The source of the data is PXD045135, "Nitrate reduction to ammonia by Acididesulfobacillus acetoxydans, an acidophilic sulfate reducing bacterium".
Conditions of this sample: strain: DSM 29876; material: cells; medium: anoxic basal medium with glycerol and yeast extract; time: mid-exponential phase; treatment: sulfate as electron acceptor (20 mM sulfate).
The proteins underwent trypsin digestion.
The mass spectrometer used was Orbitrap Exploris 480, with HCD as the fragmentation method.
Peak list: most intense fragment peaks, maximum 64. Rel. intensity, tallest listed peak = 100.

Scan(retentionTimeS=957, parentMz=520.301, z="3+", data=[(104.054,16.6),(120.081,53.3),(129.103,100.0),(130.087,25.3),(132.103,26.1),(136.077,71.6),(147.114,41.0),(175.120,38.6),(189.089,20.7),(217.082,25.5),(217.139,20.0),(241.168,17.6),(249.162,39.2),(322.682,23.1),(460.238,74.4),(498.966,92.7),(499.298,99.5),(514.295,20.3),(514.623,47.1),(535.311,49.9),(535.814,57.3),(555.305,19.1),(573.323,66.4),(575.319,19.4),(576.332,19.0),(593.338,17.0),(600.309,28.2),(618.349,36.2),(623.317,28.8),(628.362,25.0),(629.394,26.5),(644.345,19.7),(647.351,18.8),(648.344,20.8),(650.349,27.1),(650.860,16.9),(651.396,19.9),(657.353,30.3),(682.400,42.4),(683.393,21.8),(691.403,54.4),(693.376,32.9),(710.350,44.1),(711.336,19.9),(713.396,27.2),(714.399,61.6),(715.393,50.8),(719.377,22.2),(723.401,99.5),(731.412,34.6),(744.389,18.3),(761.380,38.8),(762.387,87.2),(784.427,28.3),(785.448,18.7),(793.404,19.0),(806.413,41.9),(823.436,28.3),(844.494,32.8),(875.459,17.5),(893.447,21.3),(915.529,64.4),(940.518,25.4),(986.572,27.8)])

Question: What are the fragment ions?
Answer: prec-CH4SO+++ iso1 499.298 | prec-CH4SO+++ 498.966 | b4+ 460.238 | b5+ 573.323 | y8+ 915.529 | b13++ 714.399 | b2-NH3++ 120.081 | b7+ 715.393 | prec-NH3+++ 514.623 | y6+ 731.412 | y13-NH3++ 693.376 | y7+ 844.494 | y9+ 986.572 | y6-H2O+ 713.396 | b12++ 650.349 | y1+ 132.103 | b6++ 322.682 | prec-H2O+++ 514.295 | b7-CH4SO+ 651.396 | b5-H2O+ 555.305 | Imm-M 104.054

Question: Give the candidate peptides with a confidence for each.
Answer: RVGM(ox)IAAIERGEKI - near certain, 99%